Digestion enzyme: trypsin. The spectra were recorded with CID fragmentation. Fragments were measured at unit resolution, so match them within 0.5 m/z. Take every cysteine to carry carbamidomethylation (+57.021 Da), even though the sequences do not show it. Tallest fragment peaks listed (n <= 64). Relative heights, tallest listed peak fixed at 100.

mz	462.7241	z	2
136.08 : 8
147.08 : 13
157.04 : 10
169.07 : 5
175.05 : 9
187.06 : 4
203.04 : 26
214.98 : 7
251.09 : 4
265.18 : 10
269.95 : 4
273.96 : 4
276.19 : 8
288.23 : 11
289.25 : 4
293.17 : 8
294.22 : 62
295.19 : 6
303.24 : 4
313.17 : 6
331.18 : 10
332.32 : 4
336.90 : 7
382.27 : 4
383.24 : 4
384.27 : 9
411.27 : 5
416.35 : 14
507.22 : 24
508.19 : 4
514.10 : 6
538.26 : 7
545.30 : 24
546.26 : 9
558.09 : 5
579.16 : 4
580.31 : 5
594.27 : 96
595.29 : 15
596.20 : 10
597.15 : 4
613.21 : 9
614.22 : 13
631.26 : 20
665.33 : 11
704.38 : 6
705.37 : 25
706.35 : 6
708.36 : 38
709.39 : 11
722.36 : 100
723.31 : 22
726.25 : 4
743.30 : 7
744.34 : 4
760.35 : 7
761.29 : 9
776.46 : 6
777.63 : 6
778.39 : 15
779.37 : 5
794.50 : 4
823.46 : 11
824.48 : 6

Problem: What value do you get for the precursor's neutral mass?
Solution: With 1.00728 as the proton mass, (m/z − 1.00728) × 2 = 923.434 Da.

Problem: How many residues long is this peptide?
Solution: The peptide is 8 residues long.

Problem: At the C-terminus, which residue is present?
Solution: K, lysine.

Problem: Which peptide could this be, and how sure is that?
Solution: SDQSNVFK
Posterior probability: 99%

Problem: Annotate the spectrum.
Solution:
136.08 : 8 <none>
147.08 : 13 <y1>
157.04 : 10 <none>
169.07 : 5 <none>
175.05 : 9 <a2>
187.06 : 4 <none>
203.04 : 26 <b2>
214.98 : 7 <none>
251.09 : 4 <none>
265.18 : 10 <none>
269.95 : 4 <none>
273.96 : 4 <none>
276.19 : 8 <y2-H2O>
288.23 : 11 <none>
289.25 : 4 <none>
293.17 : 8 <none>
294.22 : 62 <y2>
295.19 : 6 <none>
303.24 : 4 <a3>
313.17 : 6 <b3-H2O>
331.18 : 10 <b3>
332.32 : 4 <none>
336.90 : 7 <none>
382.27 : 4 <none>
383.24 : 4 <none>
384.27 : 9 <none>
411.27 : 5 <none>
416.35 : 14 <none>
507.22 : 24 <y4>
508.19 : 4 <y4+i>
514.10 : 6 <b5-H2O>
538.26 : 7 <none>
545.30 : 24 <none>
546.26 : 9 <none>
558.09 : 5 <none>
579.16 : 4 <none>
580.31 : 5 <none>
594.27 : 96 <y5>
595.29 : 15 <y5+i>
596.20 : 10 <none>
597.15 : 4 <none>
613.21 : 9 <b6-H2O>
614.22 : 13 <b6-NH3>
631.26 : 20 <b6>
665.33 : 11 <none>
704.38 : 6 <y6-H2O>
705.37 : 25 <y6-NH3>
706.35 : 6 <y6-NH3+i>
708.36 : 38 <none>
709.39 : 11 <none>
722.36 : 100 <y6>
723.31 : 22 <y6+i>
726.25 : 4 <none>
743.30 : 7 <none>
744.34 : 4 <none>
760.35 : 7 <b7-H2O>
761.29 : 9 <b7-NH3>
776.46 : 6 <none>
777.63 : 6 <none>
778.39 : 15 <b7>
779.37 : 5 <b7+i>
794.50 : 4 <none>
823.46 : 11 <none>
824.48 : 6 <none>

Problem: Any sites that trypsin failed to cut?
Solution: Missed sites: 0.

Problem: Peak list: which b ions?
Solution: b2, b3, b6 and b7.

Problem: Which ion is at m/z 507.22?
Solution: Assignment for m/z 507.22: y4, i.e. the last 4 residues (NVFK), charge 1+.

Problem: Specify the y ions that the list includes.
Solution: y1, y2, y4, y5 and y6.